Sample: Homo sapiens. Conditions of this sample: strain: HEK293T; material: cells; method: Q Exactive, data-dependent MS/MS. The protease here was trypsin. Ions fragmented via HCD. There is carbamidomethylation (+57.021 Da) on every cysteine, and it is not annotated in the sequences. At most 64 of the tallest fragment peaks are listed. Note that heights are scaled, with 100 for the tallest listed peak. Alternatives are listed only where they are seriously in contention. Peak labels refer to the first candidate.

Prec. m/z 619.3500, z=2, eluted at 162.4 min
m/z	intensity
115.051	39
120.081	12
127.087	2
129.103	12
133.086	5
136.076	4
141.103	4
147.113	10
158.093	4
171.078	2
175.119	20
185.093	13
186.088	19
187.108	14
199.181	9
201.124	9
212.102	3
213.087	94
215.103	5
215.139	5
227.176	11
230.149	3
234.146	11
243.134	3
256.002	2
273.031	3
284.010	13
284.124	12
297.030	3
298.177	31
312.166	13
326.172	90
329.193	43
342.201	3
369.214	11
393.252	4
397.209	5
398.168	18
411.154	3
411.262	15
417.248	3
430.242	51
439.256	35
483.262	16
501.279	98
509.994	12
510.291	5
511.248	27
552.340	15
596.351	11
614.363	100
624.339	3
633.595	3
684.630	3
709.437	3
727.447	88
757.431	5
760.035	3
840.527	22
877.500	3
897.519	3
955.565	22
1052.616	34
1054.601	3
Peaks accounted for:
ion	m/z
y1	175.119
y3	329.193
y4	430.242
y5	501.279
y6	614.363
y7	727.447
y8	840.527
y9	955.565
y10	1052.616
b1	115.051
b2	186.088
b4	398.168
b5	511.248
b6	624.339
y3-NH3	312.166
y6-H2O	596.351
y7-H2O	709.437
a2	158.093
internal-PD-CO	185.093
internal-IL-CO	199.181
internal-PD	213.087
internal-IL	227.176
internal-APD	284.124
internal-PDI	326.172
internal-DIL	342.201
internal-APDI	397.209
internal-PDIL	439.256
internal-PDILI	552.340
Putative peptide: [Carbamyl]-AAPDILIATPGR [0.99]
Modifications: carbamylation on the N-terminus
Error: +2.3 ppm
Share of listed intensity explained: 79%
Neutral mass: 1236.685 Da